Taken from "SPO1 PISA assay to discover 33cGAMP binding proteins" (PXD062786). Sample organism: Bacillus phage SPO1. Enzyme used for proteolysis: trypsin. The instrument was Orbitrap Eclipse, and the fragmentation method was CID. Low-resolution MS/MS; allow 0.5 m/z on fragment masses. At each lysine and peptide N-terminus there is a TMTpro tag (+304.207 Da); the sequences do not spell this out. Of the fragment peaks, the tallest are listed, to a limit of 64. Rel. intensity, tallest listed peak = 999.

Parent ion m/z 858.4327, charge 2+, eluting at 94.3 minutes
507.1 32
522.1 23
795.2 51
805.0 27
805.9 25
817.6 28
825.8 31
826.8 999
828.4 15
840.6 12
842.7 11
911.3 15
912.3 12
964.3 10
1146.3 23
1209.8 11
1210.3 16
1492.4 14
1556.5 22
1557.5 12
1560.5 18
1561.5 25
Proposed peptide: SDM(ox)VSAPGEFSIR
Estimated confidence: fairly confident, 90%
Modifications: oxidation on M3
Monoisotopic mass: 1714.8521 Da
Error: -0.7 ppm
Matched intensity: 5%
Stretches of unproven order: S1-D2, M3-A6, P7-E9, F10-R13
Fragment ions: 507.1 -> b2+, 522.1 -> y4+, 911.3 -> b6+